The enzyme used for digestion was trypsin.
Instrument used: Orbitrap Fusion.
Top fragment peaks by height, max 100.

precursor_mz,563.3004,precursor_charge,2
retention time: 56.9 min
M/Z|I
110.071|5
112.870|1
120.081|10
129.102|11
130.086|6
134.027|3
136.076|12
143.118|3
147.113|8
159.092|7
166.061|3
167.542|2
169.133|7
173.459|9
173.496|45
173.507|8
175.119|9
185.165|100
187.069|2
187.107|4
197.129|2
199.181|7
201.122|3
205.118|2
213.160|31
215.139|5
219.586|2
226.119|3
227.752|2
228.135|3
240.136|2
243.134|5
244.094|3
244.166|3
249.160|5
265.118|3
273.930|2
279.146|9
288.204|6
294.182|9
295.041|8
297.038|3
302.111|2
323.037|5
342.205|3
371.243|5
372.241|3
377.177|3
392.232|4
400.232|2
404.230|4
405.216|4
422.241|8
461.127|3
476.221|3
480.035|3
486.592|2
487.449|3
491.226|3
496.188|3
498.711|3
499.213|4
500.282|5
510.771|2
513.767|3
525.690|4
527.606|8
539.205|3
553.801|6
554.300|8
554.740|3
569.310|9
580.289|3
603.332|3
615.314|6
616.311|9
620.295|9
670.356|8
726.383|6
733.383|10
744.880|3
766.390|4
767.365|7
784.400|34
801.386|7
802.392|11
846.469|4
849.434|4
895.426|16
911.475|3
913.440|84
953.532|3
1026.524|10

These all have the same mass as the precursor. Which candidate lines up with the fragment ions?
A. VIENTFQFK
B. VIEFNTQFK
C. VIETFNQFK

A, that is, VIENTFQFK.

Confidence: 99%
Ions assigned:
185.165,a2
913.440,y7
784.400,y6
213.160,b2
895.426,y7-H2O
129.102,y1-H2O
1026.524,y8
120.081,F immonium
294.182,y2
569.310,y4
422.241,y3
554.300,prec-H2O++
670.356,y5
147.113,y1
767.365,y6-NH3
130.086,y1-NH3
243.134,int IE
215.139,int IE-CO
405.216,y3-NH3
404.230,y3-H2O
766.390,y6-H2O
342.205,b3
244.094,int EN
513.767,y8++
491.226,int NTFQ